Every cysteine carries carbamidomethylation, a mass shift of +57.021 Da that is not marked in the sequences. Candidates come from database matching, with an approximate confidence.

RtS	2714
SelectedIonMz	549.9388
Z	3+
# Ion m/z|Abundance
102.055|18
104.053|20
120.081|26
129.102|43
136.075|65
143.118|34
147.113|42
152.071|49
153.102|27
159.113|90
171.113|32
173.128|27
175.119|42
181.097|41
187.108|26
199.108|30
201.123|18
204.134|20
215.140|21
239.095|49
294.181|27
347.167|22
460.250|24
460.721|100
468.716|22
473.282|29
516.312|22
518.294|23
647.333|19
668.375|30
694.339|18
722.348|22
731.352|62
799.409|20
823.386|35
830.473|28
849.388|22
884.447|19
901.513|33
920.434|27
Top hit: SVERPVMSDETIER
Probability correct: 90%
Calculated mass: 1646.7934 Da
Mass error: +0.7 ppm
Observed mass: 1646.795 Da
Order taken from the database: S1-V2, E3-V6, S8-D9, T11-E13
What each peak is:
175.119	y1
518.294	y4
647.333	y5
849.388	y7
731.352	y12++
187.108	b2
668.375	b6
799.409	b7
722.348	y12-H2O++
159.113	a2
102.055	E immonium
104.053	M immonium

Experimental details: Organism(s): Marchantia polymorpha. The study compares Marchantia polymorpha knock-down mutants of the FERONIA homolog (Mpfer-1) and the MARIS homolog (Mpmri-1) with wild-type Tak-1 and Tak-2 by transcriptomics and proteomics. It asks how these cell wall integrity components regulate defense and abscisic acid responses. Sample details: run type: fraction series; material: thallus with rhizoids; pooled conditions: Tak-1, Tak-2, Mpfer-1, Mpmri-1; extract: strong cation exchange fractionation; fraction: SCX fraction 6. The peptides come from proteins digested with trypsin. Instrument: Q Exactive Plus; fragmentation: HCD.